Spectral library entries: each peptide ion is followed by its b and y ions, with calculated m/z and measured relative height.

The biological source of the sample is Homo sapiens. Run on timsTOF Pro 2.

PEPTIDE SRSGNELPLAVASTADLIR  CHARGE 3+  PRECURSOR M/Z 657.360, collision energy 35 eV
372.685 <51.8> b(7)^2
388.194 <19.3> b(4)
401.287 <59.7> y(3)
421.212 <86.9> b(8)^2
477.754 <50.9> b(9)^2
502.237 <42.1> b(5)
513.272 <44.7> b(10)^2
516.314 <59.7> y(4)
587.351 <50.0> y(5)
613.859 <57.9> y(12)^2
631.279 <92.1> b(6)
670.401 <19.3> y(13)^2
688.399 <100.0> y(6)
744.363 <98.2> b(7)
775.431 <73.7> y(7)
841.416 <9.6> b(8)
846.468 <64.9> y(8)
945.536 <36.8> y(9)
954.500 <56.2> b(9)
1016.573 <50.9> y(10)
1025.537 <57.0> b(10)
1124.606 <53.5> b(11)
1129.658 <8.8> y(11)
1195.643 <23.7> b(12)
1226.710 <47.4> y(12)

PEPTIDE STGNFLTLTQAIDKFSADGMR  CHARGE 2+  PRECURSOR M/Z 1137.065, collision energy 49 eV
363.181 <39.3> y(3)
620.304 <100.0> b(6)
636.277 <46.4> y(6)
911.440 <35.7> y(8)
1026.467 <57.1> y(9)
1139.551 <19.6> y(10)
1552.779 <50.0> y(14)
1653.827 <39.3> y(15)

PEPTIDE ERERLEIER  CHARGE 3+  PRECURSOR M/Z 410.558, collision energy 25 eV
286.151 <93.8> b(2)
304.162 <22.7> y(2)
342.693 <47.4> b(5)^2
407.214 <67.0> b(6)^2
408.240 <57.7> y(6)^2
417.246 <72.2> y(3)
463.756 <23.7> b(7)^2
472.762 <100.0> y(7)^2
528.278 <53.6> b(8)^2
546.288 <10.3> y(4)
550.812 <46.4> y(8)^2
659.372 <10.3> y(5)